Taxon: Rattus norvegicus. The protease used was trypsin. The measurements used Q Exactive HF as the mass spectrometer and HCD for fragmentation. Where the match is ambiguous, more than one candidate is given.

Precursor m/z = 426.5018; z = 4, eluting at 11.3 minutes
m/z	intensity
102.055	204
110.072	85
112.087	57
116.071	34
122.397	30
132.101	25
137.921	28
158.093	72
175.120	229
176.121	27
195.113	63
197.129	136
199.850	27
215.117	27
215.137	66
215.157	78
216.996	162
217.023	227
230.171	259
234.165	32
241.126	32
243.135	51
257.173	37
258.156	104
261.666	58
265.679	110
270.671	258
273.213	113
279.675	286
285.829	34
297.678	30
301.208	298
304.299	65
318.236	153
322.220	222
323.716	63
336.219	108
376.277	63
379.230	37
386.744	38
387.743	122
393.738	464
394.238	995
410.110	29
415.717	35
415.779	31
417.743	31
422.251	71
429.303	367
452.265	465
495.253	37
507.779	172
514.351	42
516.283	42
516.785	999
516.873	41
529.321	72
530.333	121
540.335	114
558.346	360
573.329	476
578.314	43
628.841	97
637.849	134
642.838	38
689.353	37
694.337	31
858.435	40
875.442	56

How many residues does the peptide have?
It contains 10 residues.

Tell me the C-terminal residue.
Arginine, i.e. R.

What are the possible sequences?
AK[TMT6plex]EIEEQNK[TMT6plex]R - firm, 99%

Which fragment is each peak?
175.120: y1
323.716: y3++
387.743: y4++
452.265: y5++
516.785: y6++
573.329: y7++
637.849: y8++
429.303: b2
215.157: b2++
558.346: b3
279.675: b3++
336.219: b4++
158.093: y1-NH3
379.230: y4-NH3++
507.779: y6-H2O++
628.841: y8-H2O++
540.335: b3-H2O
270.671: b3-H2O++
422.251: p-NH3++++
215.137: internal EI-CO
243.135: internal EI
102.055: E immonium
112.087: R-NH3 immonium
230.171: tag ion
176.121: y1 isotope

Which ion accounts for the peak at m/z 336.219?
The peak at m/z 336.219 is b4++: the first 4 residues (AKEI), charge 2+.

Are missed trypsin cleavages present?
Missed after K2 and K9; count 2.

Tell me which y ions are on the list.
y1, y3, y4, y5, y6, y7 and y8.

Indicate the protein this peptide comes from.
Prolactin (Prl, P01237), residues 143 to 152; it is shared, with other genes numbering 1.